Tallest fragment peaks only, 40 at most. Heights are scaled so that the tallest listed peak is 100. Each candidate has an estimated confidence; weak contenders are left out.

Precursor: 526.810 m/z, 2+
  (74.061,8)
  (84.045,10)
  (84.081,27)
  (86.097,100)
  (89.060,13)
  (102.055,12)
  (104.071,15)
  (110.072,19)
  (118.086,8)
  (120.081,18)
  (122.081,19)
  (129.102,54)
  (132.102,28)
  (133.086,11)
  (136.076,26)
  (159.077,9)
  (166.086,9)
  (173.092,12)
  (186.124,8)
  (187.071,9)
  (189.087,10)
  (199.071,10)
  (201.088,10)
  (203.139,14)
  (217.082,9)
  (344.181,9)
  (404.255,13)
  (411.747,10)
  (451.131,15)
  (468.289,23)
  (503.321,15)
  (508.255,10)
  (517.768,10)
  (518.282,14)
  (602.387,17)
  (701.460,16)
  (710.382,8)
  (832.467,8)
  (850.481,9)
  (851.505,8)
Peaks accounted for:
  203.14 y2
  187.07 b2
  508.26 b5
  850.48 b8
  832.47 b8-H2O
  159.08 a2
  74.06 imm. T
  84.05 imm. E-H2O
  84.08 imm. K-NH3
  86.10 imm. L/I
  102.06 imm. E
  110.07 imm. H
Putative peptide: GEAHLKTILA
Assignment confidence: probable
Modified residues: none | Monoisotopic mass: 1051.6026 Da | Explained intensity: 36% | Bond coverage: 3 of 9 | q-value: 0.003 | Measured neutral mass: 1051.605 Da | Stretches of unproven order: G1-E2, A3-L5, K6-I8, L9-A10

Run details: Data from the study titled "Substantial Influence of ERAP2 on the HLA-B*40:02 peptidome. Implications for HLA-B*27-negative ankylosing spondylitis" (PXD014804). The material is from Homo sapiens. Experimental condition: strain: HMy2.C1R transfected with HLA-B*40:02; material: B lymphoblastoid cells; extract: HLA class I-bound peptides (W6/32 immunoaffinity, acid elution). Undigested sample; no protease applied. Instrument: Q Exactive (fragmentation by HCD).